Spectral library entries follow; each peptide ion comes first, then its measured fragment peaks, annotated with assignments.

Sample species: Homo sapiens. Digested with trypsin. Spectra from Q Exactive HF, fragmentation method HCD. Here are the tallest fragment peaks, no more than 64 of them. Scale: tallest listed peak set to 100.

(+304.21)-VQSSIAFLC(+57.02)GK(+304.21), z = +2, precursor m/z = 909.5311
173.1500 8,
179.1702 7,
230.1706 63,
232.1773 13,
233.1806 38,
305.2148 63 <cleaved tag>,
376.2525 8,
376.2886 43 <a1>,
388.2888 15,
404.2833 100 <b1>,
418.2979 6,
451.3206 50 <y1>,
465.2457 13,
508.3424 84 <y2>,
522.2672 11,
532.3427 45 <b2>,
548.3735 23,
591.3835 6 <a3>,
607.3572 11,
619.3747 27 <b3>,
628.4373 6,
635.3521 19 <y9-17(2+)>,
639.3839 15,
668.3735 73 <y3>,
678.4114 10 <a4>,
688.3962 19 <b4-18>,
706.4045 67 <b4>,
713.3986 7,
752.4680 7,
781.4579 56 <y4>,
791.4994 14 <a5>,
793.4189 13,
801.4807 19 <b5-18>,
819.4918 49 <b5>,
888.4928 6,
890.5293 71 <b6>,
901.0124 9 <p-17(2+)>,
901.5389 6,
906.5007 6,
912.5013 13,
928.5268 47 <y5>,
999.5648 50 <y6>,
1009.6079 10 <a7>,
1037.5980 48 <b7>,
1066.5334 13,
1112.6375 19,
1150.6838 26 <b8>,
1179.6201 10,
1183.6542 11,
1199.6799 15 <y8>,
1286.7157 18 <y9>,
1310.6956 14,
1353.7495 6,
1397.7452 8 <y10-17>,
1414.7733 20 <y10>,
1513.8313 9,
1588.8767 10,
1640.8859 6,
1645.9146 8,
1656.8994 29,
1657.8954 65,
1661.9249 29,
1662.9233 65,
1663.9233 75
Match confidence: very high

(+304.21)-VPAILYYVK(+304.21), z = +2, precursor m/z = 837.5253
136.0760 3 <Y immonium>,
169.0974 7 <int PA>,
173.1499 4,
230.1706 15,
233.1806 7,
248.1943 4,
282.1814 12 <int PAI>,
303.6604 3,
303.6801 5,
304.2309 4,
305.2144 37 <cleaved tag>,
375.2852 3,
376.2881 48 <a1>,
388.2889 3,
390.3036 12,
395.2668 6 <int PAIL>,
403.2821 2,
404.2516 3,
404.2830 100 <b1>,
417.2962 4,
418.2987 36,
450.3167 3,
451.3199 46 <y1>,
503.3517 8,
522.3583 6,
530.3354 5,
550.3879 22 <y2>,
558.3307 6 <int PAILY>,
572.3721 11 <b3>,
617.3961 9,
628.4352 3,
635.4413 6,
657.4625 2 <a4>,
663.4730 6,
685.4595 11 <b4>,
693.3995 2,
702.4849 5,
713.4520 18 <y3>,
715.4674 4,
721.3946 7 <int PAILYY>,
730.4787 17,
776.5567 2,
798.5402 9 <b5>,
815.5681 3,
831.5631 20,
843.5621 14,
876.5164 19 <y4>,
944.6434 3,
960.6417 11,
961.6082 6 <b6>,
989.5990 13 <y5>,
1041.6079 3,
1047.6760 4,
1096.6777 3 <a7>,
1102.6846 3 <y6>,
1116.6537 3,
1124.6646 3 <b7>,
1224.7499 3,
1257.8156 11,
1270.7733 22 <y8>,
1512.9266 3,
1513.9436 5,
1518.9650 3,
1519.9662 9
Match confidence: very high